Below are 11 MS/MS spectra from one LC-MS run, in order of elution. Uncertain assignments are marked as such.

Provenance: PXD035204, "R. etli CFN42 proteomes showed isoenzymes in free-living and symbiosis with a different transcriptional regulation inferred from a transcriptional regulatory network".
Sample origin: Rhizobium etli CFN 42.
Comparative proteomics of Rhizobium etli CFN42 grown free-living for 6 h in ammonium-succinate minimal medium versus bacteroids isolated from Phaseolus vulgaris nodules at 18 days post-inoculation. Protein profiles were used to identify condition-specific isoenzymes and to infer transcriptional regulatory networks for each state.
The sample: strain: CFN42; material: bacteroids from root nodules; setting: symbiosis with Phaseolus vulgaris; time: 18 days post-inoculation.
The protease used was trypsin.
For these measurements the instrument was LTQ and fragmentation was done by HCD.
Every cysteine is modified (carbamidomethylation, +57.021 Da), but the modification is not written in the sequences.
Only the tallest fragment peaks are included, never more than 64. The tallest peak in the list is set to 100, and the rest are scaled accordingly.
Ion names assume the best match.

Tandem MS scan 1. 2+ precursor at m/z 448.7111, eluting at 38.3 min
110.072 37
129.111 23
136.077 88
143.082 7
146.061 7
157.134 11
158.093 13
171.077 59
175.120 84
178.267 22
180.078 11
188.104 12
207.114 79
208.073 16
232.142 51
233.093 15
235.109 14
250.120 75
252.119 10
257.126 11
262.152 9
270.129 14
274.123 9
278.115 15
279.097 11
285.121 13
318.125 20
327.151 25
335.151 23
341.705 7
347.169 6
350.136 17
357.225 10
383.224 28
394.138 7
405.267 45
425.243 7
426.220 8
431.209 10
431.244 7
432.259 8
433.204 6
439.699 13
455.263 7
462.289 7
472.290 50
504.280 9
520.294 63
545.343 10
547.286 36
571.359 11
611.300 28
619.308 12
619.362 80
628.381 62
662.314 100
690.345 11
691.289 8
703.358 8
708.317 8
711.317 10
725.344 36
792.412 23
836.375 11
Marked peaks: y1+ 175.12 | y2+ 232.14 | y3+ 347.17 | y5+ 547.29 | y6+ 662.31 | b2+ 235.11 | b3+ 350.14 | y1-NH3+ 158.09 | a2+ 207.11 | Y immonium 136.08
Interpretation: AYDVTN(+0.98)GR 0.98
Formula: C37H57N11O15
Precursor error: +4.6 ppm
Bonds covered: 5 of 7

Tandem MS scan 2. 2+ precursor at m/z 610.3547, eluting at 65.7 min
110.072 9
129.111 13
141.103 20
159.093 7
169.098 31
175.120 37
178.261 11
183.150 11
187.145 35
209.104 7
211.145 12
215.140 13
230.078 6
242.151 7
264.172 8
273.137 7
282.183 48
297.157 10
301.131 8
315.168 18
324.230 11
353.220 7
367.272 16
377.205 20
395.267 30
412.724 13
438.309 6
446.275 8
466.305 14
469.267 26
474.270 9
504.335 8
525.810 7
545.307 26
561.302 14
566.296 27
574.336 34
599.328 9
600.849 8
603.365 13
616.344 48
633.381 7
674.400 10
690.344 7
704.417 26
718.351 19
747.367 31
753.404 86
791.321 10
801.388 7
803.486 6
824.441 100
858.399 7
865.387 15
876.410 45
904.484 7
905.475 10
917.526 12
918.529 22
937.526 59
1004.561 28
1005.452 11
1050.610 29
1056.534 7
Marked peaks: y1+ 175.12 | y4+ 474.27 | y5+ 545.31 | y6+ 616.34 | y7+ 753.40 | y7++ 377.21 | y8+ 824.44 | y8++ 412.72 | y9+ 937.53 | y9++ 469.27 | y10+ 1050.61 | y10++ 525.81 | y11++ 574.34 | b2+ 169.10 | b3+ 282.18 | b4+ 395.27 | b5+ 466.31 | b6+ 603.37 | b7+ 674.40 | b3-H2O+ 264.17 | a2+ 141.10 | a4+ 367.27 | a5+ 438.31 | precursor-H2O++ 600.85 | int(PI-CO) 183.15 | int(AH) 209.10 | int(PI) 211.15 | int(PII) 324.23 | H immonium 110.07
Interpretation: APIIAHAAALDR at M+1 0.99
Formula: C54H91N17O15
Bonds covered: 9 of 11

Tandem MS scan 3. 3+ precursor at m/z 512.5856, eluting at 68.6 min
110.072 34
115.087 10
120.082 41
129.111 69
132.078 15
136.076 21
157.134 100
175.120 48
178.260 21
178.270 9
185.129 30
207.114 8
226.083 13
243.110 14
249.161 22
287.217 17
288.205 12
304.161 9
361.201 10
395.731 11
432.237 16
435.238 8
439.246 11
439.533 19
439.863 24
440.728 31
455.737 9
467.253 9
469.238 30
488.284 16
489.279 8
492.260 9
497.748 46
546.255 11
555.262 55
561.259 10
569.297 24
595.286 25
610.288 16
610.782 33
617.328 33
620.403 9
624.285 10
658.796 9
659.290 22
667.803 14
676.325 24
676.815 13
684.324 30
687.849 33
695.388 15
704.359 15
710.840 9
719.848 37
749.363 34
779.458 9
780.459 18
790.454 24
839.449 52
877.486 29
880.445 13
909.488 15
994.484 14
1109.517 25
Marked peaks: y1+ 175.12 | y2+ 361.20 | y3+ 432.24 | y4+ 569.30 | y5+ 684.32 | y7+ 880.45 | y7++ 440.73 | y8++ 469.24 | y9+ 994.48 | y9++ 497.75 | y10+ 1109.52 | y10++ 555.26 | b2+ 185.13 | y10-H2O++ 546.26 | y11-H2O++ 610.29 | y11-NH3++ 610.78 | y12-NH3++ 667.80 | a2+ 157.13 | int(NQ) 243.11 | H immonium 110.07
Interpretation: ALNQN(+0.98)GGPVDHAWR 0.90
Formula: C66H98N22O21
Precursor error: +4.7 ppm
Bonds covered: 10 of 13

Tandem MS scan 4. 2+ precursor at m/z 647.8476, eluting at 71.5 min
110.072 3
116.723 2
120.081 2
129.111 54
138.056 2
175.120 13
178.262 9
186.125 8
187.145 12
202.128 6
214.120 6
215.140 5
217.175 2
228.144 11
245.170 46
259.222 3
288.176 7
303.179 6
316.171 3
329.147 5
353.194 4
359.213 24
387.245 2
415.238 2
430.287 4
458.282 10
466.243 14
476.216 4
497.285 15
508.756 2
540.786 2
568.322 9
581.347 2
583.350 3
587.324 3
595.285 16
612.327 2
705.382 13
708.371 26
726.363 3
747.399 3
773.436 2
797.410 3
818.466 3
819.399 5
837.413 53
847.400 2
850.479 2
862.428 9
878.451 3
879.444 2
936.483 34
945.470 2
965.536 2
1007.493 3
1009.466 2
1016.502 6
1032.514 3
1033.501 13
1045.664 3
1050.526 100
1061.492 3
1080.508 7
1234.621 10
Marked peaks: y1+ 175.12 | y2+ 303.18 | y4+ 497.29 | y5+ 568.32 | y6+ 705.38 | y6++ 353.19 | y7+ 818.47 | y8+ 965.54 | y9++ 540.79 | b2+ 214.12 | b3+ 329.15 | b4+ 476.22 | b6+ 726.36 | a2+ 186.13 | H immonium 110.07 | F immonium 120.08
Interpretation: NVDFIHAPPQR at M+1 0.90
Formula: C58H88N18O16
Bonds covered: 8 of 10

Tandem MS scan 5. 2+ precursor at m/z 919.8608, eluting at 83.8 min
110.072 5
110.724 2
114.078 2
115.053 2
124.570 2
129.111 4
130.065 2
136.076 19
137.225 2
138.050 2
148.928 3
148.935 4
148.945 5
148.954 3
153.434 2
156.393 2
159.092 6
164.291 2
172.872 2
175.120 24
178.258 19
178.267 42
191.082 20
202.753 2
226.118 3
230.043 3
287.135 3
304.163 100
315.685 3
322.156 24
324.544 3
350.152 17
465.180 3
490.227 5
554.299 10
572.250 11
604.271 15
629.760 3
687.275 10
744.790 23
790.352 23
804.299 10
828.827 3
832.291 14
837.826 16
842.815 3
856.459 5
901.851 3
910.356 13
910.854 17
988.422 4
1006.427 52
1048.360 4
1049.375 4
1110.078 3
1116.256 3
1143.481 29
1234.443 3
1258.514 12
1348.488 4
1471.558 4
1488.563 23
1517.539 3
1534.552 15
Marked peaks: y1+ 175.12 | y2+ 304.16 | y4+ 490.23 | y5+ 604.27 | y6+ 790.35 | y8+ 1006.43 | y9+ 1143.48 | y9++ 572.25 | y10+ 1258.51 | y10++ 629.76 | y11++ 687.28 | y12+ 1488.56 | y12++ 744.79 | y13++ 837.83 | b2+ 350.15 | b3+ 465.18 | b6+ 832.29 | b8+ 1048.36 | b9+ 1234.44 | b10+ 1348.49 | b12+ 1534.55 | y2-NH3+ 287.14 | y8-H2O+ 988.42 | y13-H2O++ 828.83 | b12-NH3+ 1517.54 | a2+ 322.16 | a6+ 804.30 | precursor-H2O++ 910.36 | precursor-NH3++ 910.85 | H immonium 110.07 | Y immonium 136.08 | W immonium 159.09
Interpretation: YWDDDHSEWNADER at M+1 0.99
Formula: C79H100N22O30
Bonds covered: 11 of 13

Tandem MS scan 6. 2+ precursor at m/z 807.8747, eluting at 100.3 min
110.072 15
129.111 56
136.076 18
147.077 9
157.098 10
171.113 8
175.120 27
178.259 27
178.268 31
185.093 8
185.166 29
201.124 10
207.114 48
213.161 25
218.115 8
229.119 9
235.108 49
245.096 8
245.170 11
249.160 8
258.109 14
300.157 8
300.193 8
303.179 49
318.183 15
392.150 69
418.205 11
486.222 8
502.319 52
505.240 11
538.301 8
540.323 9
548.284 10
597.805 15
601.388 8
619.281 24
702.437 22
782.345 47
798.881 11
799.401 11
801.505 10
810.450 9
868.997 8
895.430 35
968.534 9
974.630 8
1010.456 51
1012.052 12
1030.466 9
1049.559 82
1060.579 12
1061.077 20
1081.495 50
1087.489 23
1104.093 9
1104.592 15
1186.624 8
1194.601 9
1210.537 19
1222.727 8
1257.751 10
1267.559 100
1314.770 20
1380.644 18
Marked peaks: y1+ 175.12 | y3+ 303.18 | y4+ 418.21 | y5+ 505.24 | y6+ 619.28 | y7+ 782.35 | y8+ 895.43 | y9+ 1010.46 | y10+ 1081.50 | y11+ 1210.54 | y12+ 1267.56 | y13+ 1380.64 | b2+ 235.11 | a2+ 207.11 | int(IG) 171.11 | int(DL-CO) 201.12 | int(DL) 229.12 | int(GEA) 258.11 | int(IGE) 300.16 | Y immonium 136.08
Interpretation: AYIGEADLYNSN(+0.98)GAR 0.99
Formula: C69H103N19O26
Precursor error: +1.7 ppm
Bonds covered: 12 of 14

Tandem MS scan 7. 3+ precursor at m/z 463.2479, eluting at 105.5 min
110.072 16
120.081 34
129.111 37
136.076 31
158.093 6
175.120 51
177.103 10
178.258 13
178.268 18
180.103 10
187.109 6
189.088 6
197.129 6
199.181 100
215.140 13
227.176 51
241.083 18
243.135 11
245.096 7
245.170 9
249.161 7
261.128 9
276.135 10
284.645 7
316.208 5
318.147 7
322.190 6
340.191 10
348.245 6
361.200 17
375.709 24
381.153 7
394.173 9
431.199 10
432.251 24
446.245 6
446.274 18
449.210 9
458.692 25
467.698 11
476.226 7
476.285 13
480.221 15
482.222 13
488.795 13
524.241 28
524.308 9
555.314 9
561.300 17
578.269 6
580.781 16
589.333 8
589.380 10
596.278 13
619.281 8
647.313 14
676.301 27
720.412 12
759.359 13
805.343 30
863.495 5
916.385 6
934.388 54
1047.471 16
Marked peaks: y1+ 175.12 | y2+ 322.19 | y3+ 482.22 | y4+ 619.28 | y5+ 676.30 | y6+ 805.34 | y7+ 934.39 | y7++ 467.70 | y8+ 1047.47 | y8++ 524.24 | y9++ 580.78 | b2+ 227.18 | y1-NH3+ 158.09 | y6-H2O++ 394.17 | y7-H2O+ 916.39 | y7-H2O++ 458.69 | a2+ 199.18 | int(LE-CO) 215.14 | int(LE) 243.14 | H immonium 110.07 | F immonium 120.08
Interpretation: LLLLEEGHCFR at M+1 0.99
Formula: C62H99N17O17S
Bonds covered: 9 of 10

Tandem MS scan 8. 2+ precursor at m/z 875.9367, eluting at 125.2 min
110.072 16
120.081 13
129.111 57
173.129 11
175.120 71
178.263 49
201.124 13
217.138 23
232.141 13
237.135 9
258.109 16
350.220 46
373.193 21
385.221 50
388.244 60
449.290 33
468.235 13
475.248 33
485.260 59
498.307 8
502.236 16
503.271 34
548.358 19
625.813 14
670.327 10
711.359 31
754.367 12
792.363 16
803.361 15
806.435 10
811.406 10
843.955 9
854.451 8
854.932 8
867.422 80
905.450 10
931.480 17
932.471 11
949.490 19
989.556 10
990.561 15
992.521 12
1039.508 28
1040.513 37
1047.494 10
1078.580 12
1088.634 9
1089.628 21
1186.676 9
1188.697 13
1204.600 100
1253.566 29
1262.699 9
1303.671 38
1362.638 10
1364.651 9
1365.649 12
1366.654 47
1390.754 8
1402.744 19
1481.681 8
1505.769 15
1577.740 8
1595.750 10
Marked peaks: y1+ 175.12 | y5+ 711.36 | y11+ 1365.65 | b3+ 385.22 | b4+ 498.31 | b9+ 1039.51 | F immonium 120.08 | b9+ M+1 1040.51 | y11+ M+1 1366.65
Interpretation: RIDLPEEADFQFNR at M+1 0.40; else MLQESVDALFDNGRR 0.20

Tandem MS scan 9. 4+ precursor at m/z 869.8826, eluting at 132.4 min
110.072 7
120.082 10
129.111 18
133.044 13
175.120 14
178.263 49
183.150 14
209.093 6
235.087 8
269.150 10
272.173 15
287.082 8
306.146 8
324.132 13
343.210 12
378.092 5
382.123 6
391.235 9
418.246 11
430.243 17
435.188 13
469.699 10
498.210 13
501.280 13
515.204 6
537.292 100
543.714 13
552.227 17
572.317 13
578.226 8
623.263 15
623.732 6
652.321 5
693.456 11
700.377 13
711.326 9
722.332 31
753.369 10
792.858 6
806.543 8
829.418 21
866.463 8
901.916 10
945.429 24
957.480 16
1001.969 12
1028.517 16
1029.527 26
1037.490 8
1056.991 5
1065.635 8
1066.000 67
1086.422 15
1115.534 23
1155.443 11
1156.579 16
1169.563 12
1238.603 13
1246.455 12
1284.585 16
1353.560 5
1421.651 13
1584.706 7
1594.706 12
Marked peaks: y1+ 175.12 | y4+ 537.29 | y4++ 269.15 | y5+ 652.32 | y6+ 753.37 | y10+ 1169.56 | y11+ 1284.59 | y12+ 1421.65 | y12++ 711.33 | y13+ 1584.71 | y13++ 792.86 | y15++ 901.92 | y16++ 945.43 | y17++ 1001.97 | y18++ 1037.49 | y19++ 1066.00 | y20++ 1115.53 | b3+ 324.13 | b5+ 552.23 | b6+ 623.26 | b7+ 722.33 | b8++ 435.19 | b9++ 515.20 | b10+ 1086.42 | b10++ 543.71 | b11+ 1246.46 | b11++ 623.73 | y19-H2O++ 1056.99 | int(SAF) 306.15 | int(CGC) 378.09 | H immonium 110.07 | F immonium 120.08 | C(cam) immonium 133.04
Interpretation: DAHPMAVM(+15.99)CGCVGALSAFYHDSTDITDPHQR at M+1 0.99
Formula: C145H219N43O49S4
Bonds covered: 21 of 30

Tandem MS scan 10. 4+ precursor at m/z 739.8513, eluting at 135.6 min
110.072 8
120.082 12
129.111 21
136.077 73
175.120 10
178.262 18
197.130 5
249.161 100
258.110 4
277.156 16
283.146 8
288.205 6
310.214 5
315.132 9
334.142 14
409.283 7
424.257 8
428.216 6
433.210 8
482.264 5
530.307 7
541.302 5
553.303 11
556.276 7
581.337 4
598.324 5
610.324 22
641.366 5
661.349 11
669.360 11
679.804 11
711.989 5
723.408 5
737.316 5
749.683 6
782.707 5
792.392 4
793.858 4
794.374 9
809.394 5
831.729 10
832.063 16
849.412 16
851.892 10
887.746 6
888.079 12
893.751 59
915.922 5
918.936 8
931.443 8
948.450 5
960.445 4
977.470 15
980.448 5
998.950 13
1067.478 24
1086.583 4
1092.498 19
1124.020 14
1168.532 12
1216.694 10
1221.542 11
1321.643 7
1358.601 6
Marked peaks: y1+ 175.12 | y2+ 288.21 | y4+ 530.31 | y5+ 661.35 | y6+ 792.39 | y7+ 849.41 | y8+ 977.47 | y9+ 1092.50 | y10+ 1221.54 | y11+ 1358.60 | y11++ 679.80 | y12++ 737.32 | y13++ 793.86 | y15++ 918.94 | y16++ 998.95 | y17++ 1067.48 | y17+++ 711.99 | y18++ 1124.02 | y18+++ 749.68 | y19+++ 782.71 | y20+++ 831.73 | y22+++ 893.75 | y23+++ 931.44 | b2+ 277.16 | y8-NH3+ 960.45 | a2+ 249.16 | int(GEF) 334.14 | int(GEFV) 433.21 | H immonium 110.07 | F immonium 120.08 | Y immonium 136.08 | y20+++ M+1 832.06
Interpretation: YIGEFVLHCHILDHEDQGMMQNIR at M+1 0.99
Formula: C128H195N37O38S3
Bonds covered: 20 of 23

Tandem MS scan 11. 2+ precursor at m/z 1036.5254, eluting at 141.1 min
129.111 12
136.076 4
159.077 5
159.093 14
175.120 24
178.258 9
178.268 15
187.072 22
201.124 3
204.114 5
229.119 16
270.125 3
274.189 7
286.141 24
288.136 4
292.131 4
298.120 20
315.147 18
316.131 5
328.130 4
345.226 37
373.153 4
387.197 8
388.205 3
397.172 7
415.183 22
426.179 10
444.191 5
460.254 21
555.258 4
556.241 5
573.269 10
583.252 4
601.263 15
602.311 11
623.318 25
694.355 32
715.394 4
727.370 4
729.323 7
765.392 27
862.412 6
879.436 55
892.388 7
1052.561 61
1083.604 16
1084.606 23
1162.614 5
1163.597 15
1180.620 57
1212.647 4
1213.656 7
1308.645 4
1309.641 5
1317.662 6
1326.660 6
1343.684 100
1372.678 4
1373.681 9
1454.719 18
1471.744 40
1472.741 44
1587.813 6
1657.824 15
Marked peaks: y1+ 175.12 | y5+ 602.31 | y6+ 715.39 | y10+ 1083.60 | y11+ 1212.65 | y12+ 1372.68 | y10+ M+1 1084.61 | y11+ M+1 1213.66 | y12+ M+1 1373.68
Interpretation: ANGELLTCEPATVLPMAQR at M+1 0.50; else AN(+0.98)GELLTCEPATVLPMAQR 0.10